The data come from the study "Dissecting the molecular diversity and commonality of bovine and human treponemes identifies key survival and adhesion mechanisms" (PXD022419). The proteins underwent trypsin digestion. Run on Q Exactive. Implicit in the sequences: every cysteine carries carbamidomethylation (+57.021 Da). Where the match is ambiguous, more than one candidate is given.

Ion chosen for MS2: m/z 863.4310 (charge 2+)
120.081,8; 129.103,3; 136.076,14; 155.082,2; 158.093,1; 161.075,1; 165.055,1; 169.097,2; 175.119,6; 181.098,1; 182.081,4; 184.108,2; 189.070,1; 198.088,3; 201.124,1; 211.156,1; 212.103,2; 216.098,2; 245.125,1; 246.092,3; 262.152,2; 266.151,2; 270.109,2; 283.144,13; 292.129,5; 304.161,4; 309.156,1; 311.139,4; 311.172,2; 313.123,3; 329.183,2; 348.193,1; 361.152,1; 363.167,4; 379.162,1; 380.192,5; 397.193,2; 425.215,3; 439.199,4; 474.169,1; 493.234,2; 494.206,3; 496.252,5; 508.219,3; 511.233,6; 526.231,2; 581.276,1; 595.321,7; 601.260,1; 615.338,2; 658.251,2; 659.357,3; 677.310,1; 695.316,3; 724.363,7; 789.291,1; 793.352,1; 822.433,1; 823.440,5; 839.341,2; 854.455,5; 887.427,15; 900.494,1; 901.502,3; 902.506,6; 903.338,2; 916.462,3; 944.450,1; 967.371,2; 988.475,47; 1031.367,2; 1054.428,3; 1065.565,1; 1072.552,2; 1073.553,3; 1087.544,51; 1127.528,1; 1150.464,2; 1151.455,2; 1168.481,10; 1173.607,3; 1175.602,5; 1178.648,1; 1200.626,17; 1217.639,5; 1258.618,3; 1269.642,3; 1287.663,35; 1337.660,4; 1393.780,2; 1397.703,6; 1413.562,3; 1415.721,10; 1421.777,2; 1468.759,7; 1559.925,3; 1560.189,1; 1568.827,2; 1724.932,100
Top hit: FYQSLVTYEVAYSR - very high
PTMs: none
Monoisotopic mass: 1724.8410 Da
Precursor mass error: +3.7 ppm
Intensity explained: 50%
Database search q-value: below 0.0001
Observed mass: 1724.847 Da
Order not shown by the fragments: F1-Y2
Interpreted peaks: 120.081 is imm(F), 136.076 is imm(Y), 158.093 is y1-NH3, 175.119 is y1, 198.088 is QS-H2O internal, 201.124 is SL internal, 216.098 is QS internal, 245.125 is y2-NH3, 262.152 is y2, 283.144 is a2, 292.129 is YQ internal, 311.139 is b2, 311.172 is QSL-H2O internal, 329.183 is QSL internal, 361.152 is YQS-H2O internal, 379.162 is YQS internal, 425.215 is y3, 439.199 is b3, 496.252 is y4, 508.219 is b4-H2O, 526.231 is b4, 595.321 is y5, 724.363 is y6, 887.427 is y7, 988.475 is y8, 1087.544 is y9, 1200.626 is y10, 1269.642 is y11-H2O, 1287.663 is y11, 1397.703 is y12-H2O, 1415.721 is y12
Probable co-eluting peptide: NPPAMPSPDMGGMGGM[+15.9949]Y [z=2] - 182.081 is y1, 212.103 is b2, 309.156 is b3, 380.192 is b4, 511.233 is b5, 695.316 is b7, 1031.367 is y10